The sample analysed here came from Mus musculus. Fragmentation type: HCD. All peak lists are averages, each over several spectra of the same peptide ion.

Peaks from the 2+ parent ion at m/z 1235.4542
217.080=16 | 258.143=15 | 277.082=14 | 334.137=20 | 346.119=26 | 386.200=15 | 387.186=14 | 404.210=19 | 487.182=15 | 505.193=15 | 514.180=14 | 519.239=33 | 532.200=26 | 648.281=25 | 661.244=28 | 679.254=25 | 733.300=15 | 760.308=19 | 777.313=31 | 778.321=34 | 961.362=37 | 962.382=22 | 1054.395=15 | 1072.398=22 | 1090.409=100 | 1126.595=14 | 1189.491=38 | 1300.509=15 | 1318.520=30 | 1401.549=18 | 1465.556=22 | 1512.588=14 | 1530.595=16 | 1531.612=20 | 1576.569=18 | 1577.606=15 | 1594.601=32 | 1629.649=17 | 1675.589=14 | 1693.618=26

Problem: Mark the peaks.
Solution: int. ES = 217.08, y2-18 = 258.14, int. EM(ox) = 277.08, b3 = 334.14, int. ESE = 346.12, y3-18 = 386.20, y3-17 = 387.19, y3 = 404.21, int. EVEM(ox) = 505.19, y4 = 519.24, b5-18 = 532.20, y5 = 648.28, b6-18 = 661.24, b6 = 679.25, b7-18 = 760.31, y6 = 777.31, b7 = 778.32, y8-98 = 961.36, b9 = 1054.40, y9-98 = 1090.41, y10-98 = 1189.49, y11-98 = 1318.52, y12-98 = 1465.56, y13-98 = 1594.60, b14-18 = 1675.59

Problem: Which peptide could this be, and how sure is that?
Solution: {"FGESEEVEM(ox)EVES(ph)DEEDQEK": "confident, 99%"}

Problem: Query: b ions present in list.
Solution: b3, b6, b7 and b9.

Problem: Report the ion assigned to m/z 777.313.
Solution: The identity of the m/z 777.313 peak is y6: the last 6 residues (EEDQEK), charge 1+.

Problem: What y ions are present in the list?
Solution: y3, y4, y5 and y6.